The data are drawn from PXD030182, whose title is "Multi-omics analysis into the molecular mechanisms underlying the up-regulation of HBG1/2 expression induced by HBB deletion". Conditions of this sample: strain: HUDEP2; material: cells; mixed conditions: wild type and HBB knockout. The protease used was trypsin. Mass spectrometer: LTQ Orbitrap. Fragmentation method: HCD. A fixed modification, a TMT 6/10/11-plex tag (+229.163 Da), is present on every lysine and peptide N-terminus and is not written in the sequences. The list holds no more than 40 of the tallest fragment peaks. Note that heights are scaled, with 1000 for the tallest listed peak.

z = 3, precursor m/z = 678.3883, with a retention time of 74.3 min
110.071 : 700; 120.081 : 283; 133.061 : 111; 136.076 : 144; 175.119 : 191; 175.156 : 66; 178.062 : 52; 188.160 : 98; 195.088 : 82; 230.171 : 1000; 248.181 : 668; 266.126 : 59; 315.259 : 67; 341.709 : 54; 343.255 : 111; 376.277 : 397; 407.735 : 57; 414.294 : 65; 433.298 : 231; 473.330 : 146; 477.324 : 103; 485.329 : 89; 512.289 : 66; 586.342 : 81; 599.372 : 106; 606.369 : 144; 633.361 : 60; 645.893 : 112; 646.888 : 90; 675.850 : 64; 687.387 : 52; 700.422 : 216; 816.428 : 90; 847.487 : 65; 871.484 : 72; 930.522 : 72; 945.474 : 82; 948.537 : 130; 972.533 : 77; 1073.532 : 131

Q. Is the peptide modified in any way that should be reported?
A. No, nothing to report.

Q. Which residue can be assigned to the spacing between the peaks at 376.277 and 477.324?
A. Here the gap is 101.047, a match for threonine (T) with its residue mass of 101.048.

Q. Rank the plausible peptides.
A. LAANTFTITGHAETK
Confidence in the match: 99%

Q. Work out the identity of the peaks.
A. 230.171 tag ion, 110.071 H immonium, 376.277 y1, 120.081 F immonium, 700.422 b5, 606.369 y3, 948.537 b7, 343.255 b1, 599.372 b4, 477.324 y2, 485.329 b3, 195.088 internal-GH, 972.533 y7, 871.484 y6, 930.522 b7-H2O, 315.259 a1, 847.487 b6, 414.294 b2, 266.126 internal-GHA, 407.735 y5^2+